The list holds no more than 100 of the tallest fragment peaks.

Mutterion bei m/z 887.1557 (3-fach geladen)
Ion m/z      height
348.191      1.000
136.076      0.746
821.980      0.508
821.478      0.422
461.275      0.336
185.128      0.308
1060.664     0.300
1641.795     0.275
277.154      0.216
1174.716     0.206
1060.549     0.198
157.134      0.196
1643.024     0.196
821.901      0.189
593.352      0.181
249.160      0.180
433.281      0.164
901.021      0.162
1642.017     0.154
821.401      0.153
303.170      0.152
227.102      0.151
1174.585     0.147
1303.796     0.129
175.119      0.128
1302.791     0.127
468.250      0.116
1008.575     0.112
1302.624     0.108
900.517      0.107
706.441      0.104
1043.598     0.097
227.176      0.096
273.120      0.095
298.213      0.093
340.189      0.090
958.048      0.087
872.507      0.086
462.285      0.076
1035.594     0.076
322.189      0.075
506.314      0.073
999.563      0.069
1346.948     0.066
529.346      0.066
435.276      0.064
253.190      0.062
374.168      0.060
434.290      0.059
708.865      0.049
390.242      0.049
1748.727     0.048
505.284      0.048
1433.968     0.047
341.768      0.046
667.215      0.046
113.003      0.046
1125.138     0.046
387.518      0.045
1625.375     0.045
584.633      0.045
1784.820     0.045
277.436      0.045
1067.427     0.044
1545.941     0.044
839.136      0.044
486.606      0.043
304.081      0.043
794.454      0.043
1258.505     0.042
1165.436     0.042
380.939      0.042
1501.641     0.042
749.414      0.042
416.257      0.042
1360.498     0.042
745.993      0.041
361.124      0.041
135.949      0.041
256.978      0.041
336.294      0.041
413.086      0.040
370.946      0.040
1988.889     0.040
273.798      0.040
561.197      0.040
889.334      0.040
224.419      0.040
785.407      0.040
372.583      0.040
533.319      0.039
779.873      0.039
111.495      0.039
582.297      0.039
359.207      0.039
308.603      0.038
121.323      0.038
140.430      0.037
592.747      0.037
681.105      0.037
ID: ALYLIATNGTPELQNPEKLSAIFR
Reliability: high, 90%
Modifications: none; Elemental formula: C121H195N31O36; Mass error: +2.7 ppm; Explained intensity: 34%; Cleavages seen: 8 of 23
Explained peaks:
- 348.191: b3
- 136.076: Y immonium
- 461.275: b4
- 185.128: b2
- 157.134: a2
- 593.352: y5
- 433.281: a4
- 175.119: y1
- 1043.598: y9-NH3
- 273.120: int(TNG)
- 298.213: int(LIA)
- 340.189: int(PEL)
- 322.189: y2
- 506.314: y4
- 435.276: y3
- 374.168: int(TNGT)
- 390.242: int(LYL)

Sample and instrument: Sample source (organism): Homo sapiens. Recorded for this sample: clinical group: histologically normal; time: adult; material: frontal cortex; extract: basic reversed-phase peptide fractionation; method: basic reversed-phase fractionation, LTQ Orbitrap Elite; fraction: 24. Proteins were digested with trypsin. Fragmentation method: HCD.